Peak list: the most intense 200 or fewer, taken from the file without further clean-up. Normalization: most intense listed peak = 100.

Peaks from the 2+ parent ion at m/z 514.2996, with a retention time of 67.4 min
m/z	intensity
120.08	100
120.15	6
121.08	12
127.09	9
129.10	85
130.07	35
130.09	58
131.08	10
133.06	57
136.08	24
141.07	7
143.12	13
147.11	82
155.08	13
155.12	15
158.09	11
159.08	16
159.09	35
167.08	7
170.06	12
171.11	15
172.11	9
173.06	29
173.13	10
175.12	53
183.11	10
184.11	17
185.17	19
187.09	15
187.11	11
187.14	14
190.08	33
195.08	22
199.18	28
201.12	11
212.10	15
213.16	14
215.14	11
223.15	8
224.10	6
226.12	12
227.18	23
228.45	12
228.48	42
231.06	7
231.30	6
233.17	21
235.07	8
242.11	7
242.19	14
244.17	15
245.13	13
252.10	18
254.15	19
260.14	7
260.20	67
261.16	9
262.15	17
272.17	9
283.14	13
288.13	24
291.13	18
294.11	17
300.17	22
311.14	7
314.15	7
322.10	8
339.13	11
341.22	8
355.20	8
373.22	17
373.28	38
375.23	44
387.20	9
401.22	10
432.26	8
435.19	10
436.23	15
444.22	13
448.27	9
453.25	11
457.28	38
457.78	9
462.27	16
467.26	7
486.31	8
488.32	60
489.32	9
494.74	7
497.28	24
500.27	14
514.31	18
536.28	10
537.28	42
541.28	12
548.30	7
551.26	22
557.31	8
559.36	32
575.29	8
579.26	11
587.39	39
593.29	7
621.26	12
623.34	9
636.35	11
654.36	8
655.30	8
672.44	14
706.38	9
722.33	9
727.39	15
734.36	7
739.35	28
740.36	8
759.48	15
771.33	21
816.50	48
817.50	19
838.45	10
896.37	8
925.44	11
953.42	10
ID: NPGSLWILK (confidence 99%)
Mods: none | Theoretical neutral mass: 1026.5862 Da | From protein: Sideroflexin-4 (SFXN4, Q6P4A7) | Protein's organism: Homo sapiens | Observed mass: 1026.585 Da | Residues the ladder does not order: none
Fragment ions: 129.10 -> y(1)-H2O | 147.11 -> y(1) | 260.20 -> y(2) | 130.09 -> y(1)-NH3 | 816.50 -> y(7) | 373.28 -> y(3) | 457.28 -> y(8)++ | 159.09 -> immonium W | 559.36 -> y(4) | 195.08 -> b(2)-NH3 | 817.50 -> y(7) M+1 | 252.10 -> b(3)-NH3 | 184.11 -> a(2) | 759.48 -> y(6) | 212.10 -> b(2) | 242.19 -> y(2)-H2O | 672.44 -> y(5) | 444.22 -> internal-GSLW | 339.13 -> b(4)-NH3 | 387.20 -> internal-SLW | 457.78 -> y(8)++ M+1 | 355.20 -> internal-PGSL | 654.36 -> internal-PGSLWI | 242.11 -> internal-PGS | 224.10 -> internal-PGS-H2O

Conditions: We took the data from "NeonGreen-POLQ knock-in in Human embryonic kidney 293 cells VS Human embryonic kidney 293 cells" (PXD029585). The sample under study is from Homo sapiens. The digestion used trypsin. Which instrument and fragmentation? Orbitrap Exploris 480 and HCD.